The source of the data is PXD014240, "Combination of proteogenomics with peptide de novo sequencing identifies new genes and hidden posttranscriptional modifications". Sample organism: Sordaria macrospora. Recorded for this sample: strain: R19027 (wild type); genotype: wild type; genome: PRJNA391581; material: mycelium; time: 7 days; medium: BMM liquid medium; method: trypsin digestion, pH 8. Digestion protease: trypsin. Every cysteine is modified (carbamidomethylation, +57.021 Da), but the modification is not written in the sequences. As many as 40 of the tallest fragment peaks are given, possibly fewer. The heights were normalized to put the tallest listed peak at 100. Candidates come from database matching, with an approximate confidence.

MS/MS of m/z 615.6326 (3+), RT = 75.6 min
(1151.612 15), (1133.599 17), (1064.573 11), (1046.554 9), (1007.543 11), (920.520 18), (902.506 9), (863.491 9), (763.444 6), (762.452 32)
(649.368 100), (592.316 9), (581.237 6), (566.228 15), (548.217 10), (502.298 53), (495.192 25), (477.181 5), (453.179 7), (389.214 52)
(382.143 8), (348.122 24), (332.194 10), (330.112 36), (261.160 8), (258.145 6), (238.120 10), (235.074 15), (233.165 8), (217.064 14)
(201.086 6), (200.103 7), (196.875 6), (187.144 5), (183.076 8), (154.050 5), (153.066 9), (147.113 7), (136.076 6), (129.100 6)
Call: (ac)-ASM(ox)FAQSGSGTLFLGGQK
Certainty: very high, 99%
Mods: acetylation on the N-terminus and oxidation on M3 | Formula: C80H125N21O27S | Precursor mass error: -0.8 ppm | Bonds covered: 14 of 17 | From protein: T-complex protein 1 subunit alpha (SMACR_01159, A0A8S8ZE46) | Organism: Sordaria macrospora | Observed mass: 1843.876 Da
Assignments:
ion	m/z
y1	147.113
b2-H2O	183.076
int. AQ	200.103
b2	201.086
int. SM(ox)-H2O	217.064
int. LF-CO	233.165
int. SM(ox)	235.074
y2-NH3	258.145
int. LF	261.160
b3-H2O	330.112
y3	332.194
b3	348.122
int. SM(ox)F	382.143
y4	389.214
int. SM(ox)FA	453.179
b4-H2O	477.181
b4	495.192
y5	502.298
b5-H2O	548.217
b5	566.228
y6	649.368
y7	762.452
y8	863.491
y9-H2O	902.506
y9	920.520
y11-H2O	1046.554
y11	1064.573
y12-H2O	1133.599
y12	1151.612